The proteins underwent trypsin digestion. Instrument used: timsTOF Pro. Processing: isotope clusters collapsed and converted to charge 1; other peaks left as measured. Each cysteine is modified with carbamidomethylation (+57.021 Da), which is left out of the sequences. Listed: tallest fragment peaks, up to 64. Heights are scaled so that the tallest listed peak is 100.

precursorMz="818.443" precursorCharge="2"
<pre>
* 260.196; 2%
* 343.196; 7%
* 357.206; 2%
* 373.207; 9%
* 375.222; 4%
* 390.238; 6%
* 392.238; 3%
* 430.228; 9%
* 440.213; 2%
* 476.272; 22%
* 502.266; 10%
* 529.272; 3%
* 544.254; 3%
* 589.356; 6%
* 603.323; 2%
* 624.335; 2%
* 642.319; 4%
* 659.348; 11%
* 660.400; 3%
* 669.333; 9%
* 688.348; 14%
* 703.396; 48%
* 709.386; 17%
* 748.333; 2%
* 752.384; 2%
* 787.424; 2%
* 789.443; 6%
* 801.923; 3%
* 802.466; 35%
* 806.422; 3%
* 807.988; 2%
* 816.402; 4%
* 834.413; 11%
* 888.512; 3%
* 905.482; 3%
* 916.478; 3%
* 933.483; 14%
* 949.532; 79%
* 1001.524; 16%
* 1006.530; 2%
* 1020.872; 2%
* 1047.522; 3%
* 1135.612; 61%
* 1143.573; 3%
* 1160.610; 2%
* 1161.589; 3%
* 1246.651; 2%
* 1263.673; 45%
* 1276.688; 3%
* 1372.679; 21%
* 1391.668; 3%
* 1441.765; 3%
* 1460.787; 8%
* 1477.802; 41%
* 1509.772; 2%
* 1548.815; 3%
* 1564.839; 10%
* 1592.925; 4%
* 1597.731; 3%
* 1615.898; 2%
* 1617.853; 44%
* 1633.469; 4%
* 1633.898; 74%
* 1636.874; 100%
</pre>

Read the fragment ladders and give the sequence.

Precursor m/z = 818.443, charge = 2+, neutral mass = 1634.871 Da.

y series | from C-terminus | start H2O + H+ (19.018):
y2 260.196: +241.178 = maybe K + L/I; order not shown
y3 375.222: +115.026 = D
y4 476.272: +101.050 = T
y5 589.356: +113.084 = L/I
y6 703.396: +114.040 = N
y7 802.466: +99.070 = V
y8 949.532: +147.066 = F
y9 1135.612: +186.080 = W
y10 1263.673: +128.061 = Q
y 1477.802: +214.129 = maybe L/I + T; order not shown
y 1564.839: +87.037 = S
From the final y ion to the whole peptide (MH+): 71.04 = A

The b ions, taken from the N-terminus, build up from a proton (1.007):
b 373.207: +372.200 = a gap, left open
b 834.413: +461.206 = a gap, left open
b 933.483: +99.070 = V
b 1047.522: +114.039 = N
b 1160.610: +113.088 = L/I

Together the steps give AS<gap 214.129>QWFVNLTD<gap 241.178>, with each open stretch written as its mass. L is written for L/I.

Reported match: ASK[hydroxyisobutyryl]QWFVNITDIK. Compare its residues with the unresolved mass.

Gap 214.129 -> K[hydroxyisobutyryl] (214.132)
Gap 241.178 -> IK (241.179)
The peptide's calculated mass is 1634.867 Da.

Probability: 0.90
Fragment ions: 949.53 y8 | 1135.61 y9 | 703.40 y6 | 1263.67 y10 | 1477.80 y11 | 802.47 y7 | 476.27 y4 | 933.48 b7 | 834.41 b6 | 1564.84 y12 | 669.33 b5-H2O | 373.21 b3 | 430.23 int SK[hydroxyisobutyryl]Q | 1460.79 y11-NH3 | 343.20 y6-H2O++ | 589.36 y5 | 375.22 y3 | 816.40 b6-H2O | 1047.52 b8 | 529.27 int K[hydroxyisobutyryl]QW | 806.42 a6 | 1143.57 b9-NH3 | 905.48 a7 | 1246.65 y10-NH3 | 260.20 y2 | 1160.61 b9